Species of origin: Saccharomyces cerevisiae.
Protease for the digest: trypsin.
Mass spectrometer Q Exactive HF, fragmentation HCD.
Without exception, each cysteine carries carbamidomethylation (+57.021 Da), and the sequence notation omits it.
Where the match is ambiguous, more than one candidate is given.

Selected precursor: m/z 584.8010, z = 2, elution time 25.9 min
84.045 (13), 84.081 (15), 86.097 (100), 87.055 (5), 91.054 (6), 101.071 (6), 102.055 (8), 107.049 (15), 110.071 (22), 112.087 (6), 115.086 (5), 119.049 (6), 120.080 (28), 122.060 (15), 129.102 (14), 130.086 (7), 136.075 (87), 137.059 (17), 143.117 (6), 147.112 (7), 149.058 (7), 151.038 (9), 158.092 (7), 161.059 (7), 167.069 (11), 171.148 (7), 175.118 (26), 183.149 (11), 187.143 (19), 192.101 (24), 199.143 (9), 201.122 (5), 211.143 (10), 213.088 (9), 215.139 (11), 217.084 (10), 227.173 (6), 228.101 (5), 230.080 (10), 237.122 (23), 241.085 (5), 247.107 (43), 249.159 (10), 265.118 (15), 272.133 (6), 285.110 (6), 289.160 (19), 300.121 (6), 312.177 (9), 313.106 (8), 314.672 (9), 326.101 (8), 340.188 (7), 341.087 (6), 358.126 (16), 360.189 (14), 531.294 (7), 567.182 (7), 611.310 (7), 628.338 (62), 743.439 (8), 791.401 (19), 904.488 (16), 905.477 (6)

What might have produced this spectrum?
YTLYPLENR
Confidence: 99%

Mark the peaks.
Imm-E-H2O: 84.045
Imm-L/I: 86.097
Imm-N: 87.055
Imm-E: 102.055
Imm-R-NH3: 112.087
Imm-Y: 136.075
y1-NH3+: 158.092
y1+: 175.118
int(PL-CO): 183.149
int(TL-CO): 187.143
int(PL): 211.143
int(TL): 215.139
a2+: 237.122
b2-H2O+: 247.107
b2+: 265.118
y2-NH3+: 272.133
y2+: 289.160
y5++: 314.672
int(PLE): 340.188
b3-H2O+: 360.189
y4+: 531.294
y5-NH3+: 611.310
y5+: 628.338
y6+: 791.401
y7+: 904.488